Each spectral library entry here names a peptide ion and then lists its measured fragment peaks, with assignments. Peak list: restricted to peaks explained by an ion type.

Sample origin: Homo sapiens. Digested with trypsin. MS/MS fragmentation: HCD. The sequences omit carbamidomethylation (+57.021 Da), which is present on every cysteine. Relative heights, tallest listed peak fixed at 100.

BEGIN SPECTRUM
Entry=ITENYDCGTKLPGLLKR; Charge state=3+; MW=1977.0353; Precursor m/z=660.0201
m/z, I, label
683.455, 100.0, y6
175.119, 57.8, y1
187.144, 53.9, a2
136.076, 47.6, Imm-Y
796.540, 31.2, y7
215.139, 30.3, b2
102.055, 24.3, Imm-E
197.128, 24.1, b2-H2O
621.870, 18.8, y11++
932.981, 17.5, y16++
244.093, 14.8, int EN
203.102, 13.7, int TE-CO
155.081, 13.3, int PG
924.629, 12.9, y8
817.940, 12.5, y14++
882.459, 12.5, y15++
226.082, 12.2, int EN-H2O
1082.706, 12.0, y10
231.097, 11.9, int TE
761.416, 11.2, y13++ M+1
213.086, 11.0, int TE-H2O
133.043, 10.9, Imm-C(cam)
159.076, 10.2, int GT
760.913, 10.1, y13++
1242.728, 9.7, y11
679.385, 9.6, y12++
586.397, 8.4, y5
127.087, 7.7, int PG-CO
342.231, 7.6, y6++
345.138, 7.5, int TEN
250.118, 7.1, int NY-CO
268.166, 7.0, int LPG
303.213, 6.7, y2
326.171, 6.1, b3-H2O
278.114, 5.9, int NY
END SPECTRUM
Certainty: 99%